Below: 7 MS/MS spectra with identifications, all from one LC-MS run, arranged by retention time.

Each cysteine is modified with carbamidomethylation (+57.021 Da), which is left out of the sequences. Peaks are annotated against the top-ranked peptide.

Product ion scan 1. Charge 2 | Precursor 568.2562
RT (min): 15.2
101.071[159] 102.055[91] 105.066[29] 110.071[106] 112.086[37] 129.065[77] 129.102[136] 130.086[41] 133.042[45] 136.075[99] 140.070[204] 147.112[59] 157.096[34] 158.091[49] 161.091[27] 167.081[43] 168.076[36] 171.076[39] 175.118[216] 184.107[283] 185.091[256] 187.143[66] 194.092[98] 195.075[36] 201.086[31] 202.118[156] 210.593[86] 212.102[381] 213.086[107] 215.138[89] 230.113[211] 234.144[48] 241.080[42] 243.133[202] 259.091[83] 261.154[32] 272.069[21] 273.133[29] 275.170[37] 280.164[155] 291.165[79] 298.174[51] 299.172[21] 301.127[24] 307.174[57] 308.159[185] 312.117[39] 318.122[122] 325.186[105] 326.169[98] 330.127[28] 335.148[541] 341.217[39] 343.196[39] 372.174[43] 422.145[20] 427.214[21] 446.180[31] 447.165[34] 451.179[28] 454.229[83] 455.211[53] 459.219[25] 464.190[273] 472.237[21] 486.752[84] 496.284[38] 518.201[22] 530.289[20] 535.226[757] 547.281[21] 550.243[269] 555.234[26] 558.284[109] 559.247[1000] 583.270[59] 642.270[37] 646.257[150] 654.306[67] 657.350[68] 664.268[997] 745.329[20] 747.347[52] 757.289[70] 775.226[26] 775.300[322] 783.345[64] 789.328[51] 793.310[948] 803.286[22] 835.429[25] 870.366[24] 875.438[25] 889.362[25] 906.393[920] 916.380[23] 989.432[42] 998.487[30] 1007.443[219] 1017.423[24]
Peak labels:
m/z 175.12: y1 +R
m/z 335.15: y2 +C
m/z 464.19: y3 +E
m/z 535.23: y4 +A
m/z 664.27: y5 +E
m/z 793.31: y6 +E
m/z 906.39: y7 +L
m/z 1007.44: y8 +T
m/z 230.11: b2 +QT
m/z 343.20: b3 +L
m/z 472.24: b4 +E
m/z 158.09: y1-NH3
m/z 318.12: y2-NH3
m/z 446.18: y3-H2O
m/z 447.17: y3-NH3
m/z 518.20: y4-NH3
m/z 646.26: y5-H2O
m/z 775.30: y6-H2O
m/z 889.36: y7-NH3
m/z 989.43: y8-H2O
m/z 212.10: b2-H2O
m/z 213.09: b2-NH3
m/z 325.19: b3-H2O
m/z 326.17: b3-NH3
m/z 454.23: b4-H2O
m/z 455.21: b4-NH3
m/z 583.27: b5-H2O
m/z 654.31: b6-H2O
m/z 783.35: b7-H2O
m/z 101.07: a1
m/z 202.12: a2
m/z 559.25: p-H2O^2+
m/z 187.14: internal TL-CO
m/z 201.09: internal EA
m/z 215.14: internal TL
m/z 241.08: internal EE-H2O
m/z 243.13: internal LE
m/z 259.09: internal EE
m/z 312.12: internal EEA-H2O
m/z 330.13: internal EEA
m/z 372.17: internal LEE
m/z 102.06: E immonium
m/z 112.09: R-NH3 immonium
m/z 133.04: C(cam) immonium
Candidate sequences:
1. QTLEEAECR (0.99)

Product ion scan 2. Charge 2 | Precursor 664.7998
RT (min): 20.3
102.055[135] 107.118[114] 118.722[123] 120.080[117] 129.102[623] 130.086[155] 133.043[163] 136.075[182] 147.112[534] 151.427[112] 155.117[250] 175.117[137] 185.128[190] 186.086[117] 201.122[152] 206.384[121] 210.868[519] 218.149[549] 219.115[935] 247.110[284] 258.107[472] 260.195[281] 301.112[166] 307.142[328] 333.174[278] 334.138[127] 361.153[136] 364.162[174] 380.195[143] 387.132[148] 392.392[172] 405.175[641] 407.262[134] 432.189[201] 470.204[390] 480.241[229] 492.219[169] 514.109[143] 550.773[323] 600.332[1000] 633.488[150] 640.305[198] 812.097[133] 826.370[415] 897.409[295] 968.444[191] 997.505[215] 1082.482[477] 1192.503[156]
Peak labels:
m/z 147.11: y1 +K
m/z 307.14: y2 +C
m/z 470.20: y3 +Y
m/z 640.31: y5 +AV
m/z 826.37: y7 +GE
m/z 897.41: y8 +A
m/z 968.44: y9 +A
m/z 1082.48: y10 +N
m/z 247.11: b2 +M[Oxidation]V
m/z 361.15: b3 +N
m/z 432.19: b4 +A
m/z 129.10: y1-H2O
m/z 130.09: y1-NH3
m/z 405.18: y7-NH3^2+
m/z 219.12: a2
m/z 186.09: internal NA
m/z 258.11: internal AGE
m/z 102.06: E immonium
m/z 133.04: C(cam) immonium
m/z 136.08: Y immonium
Candidate sequences:
1. M[Oxidation]VNAAGEAVYCK (0.99)

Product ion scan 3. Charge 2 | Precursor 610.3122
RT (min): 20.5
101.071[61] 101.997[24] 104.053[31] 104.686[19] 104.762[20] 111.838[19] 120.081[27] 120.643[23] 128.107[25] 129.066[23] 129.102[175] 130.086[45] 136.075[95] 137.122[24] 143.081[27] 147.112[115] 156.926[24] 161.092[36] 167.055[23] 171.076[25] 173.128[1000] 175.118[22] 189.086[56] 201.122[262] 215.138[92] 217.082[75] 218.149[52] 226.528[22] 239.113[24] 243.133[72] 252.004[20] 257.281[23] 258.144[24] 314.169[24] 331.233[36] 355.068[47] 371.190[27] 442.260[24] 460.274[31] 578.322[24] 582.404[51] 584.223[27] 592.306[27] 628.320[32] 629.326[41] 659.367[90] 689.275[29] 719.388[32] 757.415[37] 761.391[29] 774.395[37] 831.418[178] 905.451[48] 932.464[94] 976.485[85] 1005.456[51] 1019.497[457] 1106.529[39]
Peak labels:
m/z 147.11: y1 +K
m/z 218.15: y2 +A
m/z 331.23: y3 +L
m/z 460.27: y4 +E
m/z 659.37: y6 +AQ
m/z 774.40: y7 +D
m/z 831.42: y8 +G
m/z 932.46: y9 +T
m/z 1019.50: y10 +S
m/z 201.12: b2 +TV
m/z 129.10: y1-H2O
m/z 130.09: y1-NH3
m/z 442.26: y4-H2O
m/z 371.19: b4-H2O
m/z 173.13: a2
m/z 161.09: internal ST-CO
m/z 171.08: internal ST-H2O
m/z 189.09: internal ST
m/z 215.14: internal EL-CO
m/z 243.13: internal EL
m/z 314.17: internal ELA
m/z 101.07: Q immonium
Candidate sequences:
1. TVSTGDAQELAK (0.99)

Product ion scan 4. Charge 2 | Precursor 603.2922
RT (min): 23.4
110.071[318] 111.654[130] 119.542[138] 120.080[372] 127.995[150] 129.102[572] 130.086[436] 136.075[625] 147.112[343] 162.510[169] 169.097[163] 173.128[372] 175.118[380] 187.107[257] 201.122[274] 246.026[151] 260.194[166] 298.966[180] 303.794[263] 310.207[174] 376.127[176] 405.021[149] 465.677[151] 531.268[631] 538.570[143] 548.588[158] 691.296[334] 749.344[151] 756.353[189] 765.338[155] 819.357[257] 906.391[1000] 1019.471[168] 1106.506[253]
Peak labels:
m/z 175.12: y1 +R
m/z 531.27: y4 +PVC
m/z 691.30: y5 +C
m/z 819.36: y6 +Q
m/z 906.39: y7 +S
m/z 1019.47: y8 +I
m/z 1106.51: y9 +S
m/z 187.11: b2 +VS
m/z 169.10: b2-H2O
m/z 376.13: internal SQC
Candidate sequences:
1. VSISQCPVCR (0.99)

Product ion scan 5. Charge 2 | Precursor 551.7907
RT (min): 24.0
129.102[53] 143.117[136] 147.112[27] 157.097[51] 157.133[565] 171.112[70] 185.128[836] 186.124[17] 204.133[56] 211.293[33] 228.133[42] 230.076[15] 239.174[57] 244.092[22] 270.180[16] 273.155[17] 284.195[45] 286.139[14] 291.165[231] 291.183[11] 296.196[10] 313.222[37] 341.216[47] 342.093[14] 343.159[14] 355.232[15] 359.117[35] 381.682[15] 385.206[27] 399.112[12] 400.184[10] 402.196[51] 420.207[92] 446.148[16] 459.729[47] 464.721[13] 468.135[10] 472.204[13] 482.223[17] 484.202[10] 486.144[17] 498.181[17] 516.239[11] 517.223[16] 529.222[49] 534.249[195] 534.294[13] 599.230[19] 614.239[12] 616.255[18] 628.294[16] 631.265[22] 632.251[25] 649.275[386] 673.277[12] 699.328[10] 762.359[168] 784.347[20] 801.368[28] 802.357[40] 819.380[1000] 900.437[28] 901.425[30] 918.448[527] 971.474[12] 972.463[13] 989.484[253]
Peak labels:
m/z 147.11: y1 +K
m/z 204.13: y2 +G
m/z 291.17: y3 +S
m/z 420.21: y4 +E
m/z 534.25: y5 +N
m/z 649.28: y6 +D
m/z 762.36: y7 +I
m/z 381.68: y7^2+
m/z 819.38: y8 +G
m/z 918.45: y9 +V
m/z 459.73: y9^2+
m/z 989.48: y10 +A
m/z 185.13: b2 +IA
m/z 284.20: b3 +V
m/z 341.22: b4 +G
m/z 129.10: y1-H2O
m/z 186.12: y2-H2O
m/z 273.16: y3-H2O
m/z 402.20: y4-H2O
m/z 516.24: y5-H2O
m/z 517.22: y5-NH3
m/z 631.27: y6-H2O
m/z 632.25: y6-NH3
m/z 801.37: y8-H2O
m/z 802.36: y8-NH3
m/z 900.44: y9-H2O
m/z 901.43: y9-NH3
m/z 971.47: y10-H2O
m/z 972.46: y10-NH3
m/z 157.13: a2
m/z 313.22: a4
m/z 143.12: internal AV-CO
m/z 157.10: internal VG
m/z 171.11: internal AV
m/z 228.13: internal AVG
m/z 230.08: internal DN
m/z 244.09: internal NE
m/z 270.18: internal VGI
m/z 286.14: internal GID
m/z 343.16: internal IDN
m/z 359.12: internal DNE
m/z 385.21: internal VGID
m/z 400.18: internal GIDN
m/z 446.15: internal DNES
m/z 472.20: internal IDNE
Candidate sequences:
1. IAVGIDNESGK (0.99)

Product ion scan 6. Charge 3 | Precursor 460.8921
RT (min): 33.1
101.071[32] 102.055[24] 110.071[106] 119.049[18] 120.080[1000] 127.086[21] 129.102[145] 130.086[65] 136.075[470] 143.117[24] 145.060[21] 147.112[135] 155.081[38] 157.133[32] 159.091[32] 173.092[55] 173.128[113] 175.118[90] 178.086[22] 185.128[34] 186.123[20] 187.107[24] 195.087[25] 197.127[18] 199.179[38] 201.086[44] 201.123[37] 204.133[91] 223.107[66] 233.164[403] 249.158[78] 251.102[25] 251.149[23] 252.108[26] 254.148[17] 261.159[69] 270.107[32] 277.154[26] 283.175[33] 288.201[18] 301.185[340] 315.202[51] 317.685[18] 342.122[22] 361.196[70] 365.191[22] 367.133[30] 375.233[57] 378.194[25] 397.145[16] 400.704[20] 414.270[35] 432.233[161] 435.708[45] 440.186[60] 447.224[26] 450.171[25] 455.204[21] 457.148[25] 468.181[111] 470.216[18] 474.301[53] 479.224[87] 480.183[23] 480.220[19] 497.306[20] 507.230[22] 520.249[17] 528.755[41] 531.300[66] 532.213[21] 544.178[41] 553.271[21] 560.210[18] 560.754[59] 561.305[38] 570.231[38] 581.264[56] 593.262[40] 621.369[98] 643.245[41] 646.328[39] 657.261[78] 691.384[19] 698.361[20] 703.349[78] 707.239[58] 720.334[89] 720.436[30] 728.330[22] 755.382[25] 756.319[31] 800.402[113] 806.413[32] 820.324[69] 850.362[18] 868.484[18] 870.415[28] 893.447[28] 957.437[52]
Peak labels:
m/z 147.11: y1 +K
m/z 204.13: y2 +G
m/z 301.19: y3 +P
m/z 414.27: y4 +I
m/z 561.31: y5 +M[Oxidation]
m/z 698.36: y6 +H
m/z 755.38: y7 +G
m/z 378.19: y7^2+
m/z 870.42: y8 +D
m/z 435.71: y8^2+
m/z 957.44: y9 +S
m/z 479.22: y9^2+
m/z 560.75: y10^2+ +Y
m/z 261.16: b2 +FL
m/z 129.10: y1-H2O
m/z 130.09: y1-NH3
m/z 186.12: y2-H2O
m/z 187.11: y2-NH3
m/z 283.18: y3-H2O
m/z 497.31: y5-CH4SO
m/z 691.38: y7-CH4SO
m/z 806.41: y8-CH4SO
m/z 893.45: y9-CH4SO
m/z 447.22: y9-CH4SO^2+
m/z 470.22: y9-H2O^2+
m/z 528.76: y10-CH4SO^2+
m/z 233.16: a2
m/z 127.09: internal PG-CO
m/z 155.08: internal PG
m/z 195.09: internal GH
m/z 223.11: internal YS-CO
m/z 249.16: internal LY-CO
m/z 251.10: internal YS
m/z 277.15: internal LY
m/z 342.12: internal GHM[Oxidation]
m/z 397.15: internal SDGH
m/z 455.20: internal GHM[Oxidation]I
m/z 457.15: internal DGHM[Oxidation]
m/z 110.07: H immonium
m/z 120.08: F immonium
m/z 136.08: Y immonium
Candidate sequences:
1. FLYSDGHM[Oxidation]IPGK (0.99)

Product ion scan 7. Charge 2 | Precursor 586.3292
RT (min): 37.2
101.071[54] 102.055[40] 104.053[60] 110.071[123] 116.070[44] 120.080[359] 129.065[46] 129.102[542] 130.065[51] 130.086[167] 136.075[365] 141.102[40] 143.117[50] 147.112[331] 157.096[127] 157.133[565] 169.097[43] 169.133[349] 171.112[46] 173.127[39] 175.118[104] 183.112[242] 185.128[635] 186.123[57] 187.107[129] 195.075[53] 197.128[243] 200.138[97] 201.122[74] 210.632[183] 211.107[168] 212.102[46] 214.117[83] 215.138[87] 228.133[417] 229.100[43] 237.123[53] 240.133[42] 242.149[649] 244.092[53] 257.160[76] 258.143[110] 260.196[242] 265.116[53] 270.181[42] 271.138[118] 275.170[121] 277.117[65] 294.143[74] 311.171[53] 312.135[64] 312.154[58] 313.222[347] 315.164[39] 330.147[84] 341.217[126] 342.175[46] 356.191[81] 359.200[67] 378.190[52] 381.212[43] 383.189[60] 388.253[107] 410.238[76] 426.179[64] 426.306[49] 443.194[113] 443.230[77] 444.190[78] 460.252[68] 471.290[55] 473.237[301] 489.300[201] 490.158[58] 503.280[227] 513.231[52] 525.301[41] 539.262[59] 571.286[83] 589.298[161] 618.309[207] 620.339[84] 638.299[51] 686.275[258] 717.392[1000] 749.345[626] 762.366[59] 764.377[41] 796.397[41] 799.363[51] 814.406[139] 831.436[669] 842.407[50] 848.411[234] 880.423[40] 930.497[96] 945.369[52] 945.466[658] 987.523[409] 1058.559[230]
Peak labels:
m/z 147.11: y1 +K
m/z 275.17: y2 +Q
m/z 388.25: y3 +L
m/z 489.30: y4 +T
m/z 620.34: y5 +M
m/z 717.39: y6 +P
m/z 359.20: y6^2+
m/z 831.44: y7 +N
m/z 930.50: y8 +V
m/z 987.52: y9 +G
m/z 1058.56: y10 +A
m/z 185.13: b2 +LA
m/z 242.15: b3 +G
m/z 341.22: b4 +V
m/z 129.10: y1-H2O
m/z 130.09: y1-NH3
m/z 257.16: y2-H2O
m/z 258.14: y2-NH3
m/z 471.29: y4-H2O
m/z 814.41: y7-NH3
m/z 157.13: a2
m/z 313.22: a4
m/z 228.13: internal AGV
m/z 271.14: internal GVN
m/z 311.17: internal VNP
m/z 312.14: internal PMT-H2O
m/z 330.15: internal PMT
m/z 342.18: internal AGVN
m/z 443.23: internal PMTL
m/z 444.19: internal NPMT
m/z 571.29: internal PMTLQ
m/z 101.07: Q immonium
m/z 104.05: M immonium
Candidate sequences:
1. LAGVNPMTLQK (0.99)

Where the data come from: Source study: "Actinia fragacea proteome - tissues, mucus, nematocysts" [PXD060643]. Sample organism: Actinia fragacea. For digestion, trypsin was used. MS used: Q Exactive HF.